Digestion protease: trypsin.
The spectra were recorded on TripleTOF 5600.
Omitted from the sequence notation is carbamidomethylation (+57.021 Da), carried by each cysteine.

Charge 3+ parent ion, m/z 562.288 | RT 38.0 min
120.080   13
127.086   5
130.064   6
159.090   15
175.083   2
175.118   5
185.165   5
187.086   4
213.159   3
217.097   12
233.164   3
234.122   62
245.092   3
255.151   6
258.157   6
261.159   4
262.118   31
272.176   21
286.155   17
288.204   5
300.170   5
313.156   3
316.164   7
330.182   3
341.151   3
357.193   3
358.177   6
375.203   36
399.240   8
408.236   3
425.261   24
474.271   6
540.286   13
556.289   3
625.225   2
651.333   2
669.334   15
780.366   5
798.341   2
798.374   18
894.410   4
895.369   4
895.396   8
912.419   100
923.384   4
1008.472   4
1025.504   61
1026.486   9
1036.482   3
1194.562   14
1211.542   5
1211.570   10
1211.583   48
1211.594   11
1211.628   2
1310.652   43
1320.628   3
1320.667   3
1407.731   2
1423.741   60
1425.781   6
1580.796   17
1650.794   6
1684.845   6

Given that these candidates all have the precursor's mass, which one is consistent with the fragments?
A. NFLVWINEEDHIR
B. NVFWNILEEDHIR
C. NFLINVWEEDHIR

Answer: A

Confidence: almost certain
Annotated peaks: 120.08 immonium F | 159.09 immonium W | 175.12 y1 | 185.17 internal LV-CO | 213.16 internal LV | 233.16 internal FL-CO | 234.12 a2 | 245.09 b2-NH3 | 261.16 internal FL | 262.12 b2 | 272.18 internal WI-CO | 286.16 internal VW | 288.20 y2 | 300.17 internal WI | 357.19 b3-H2O | 358.18 b3-NH3 | 375.20 b3 | 399.24 internal LVW | 408.24 y3-NH3 | 425.26 y3 | 474.27 b4 | 540.29 y4 | 556.29 precursor-H2O^3 | 669.33 y5 | 780.37 y6-H2O | 798.37 y6 | 894.41 y7-H2O | 895.40 y7-NH3 | 912.42 y7 | 1008.47 y8-NH3 | 1025.50 y8 | 1194.56 y9-NH3 | 1211.58 y9 | 1310.65 y10 | 1423.74 y11 | 1684.85 precursor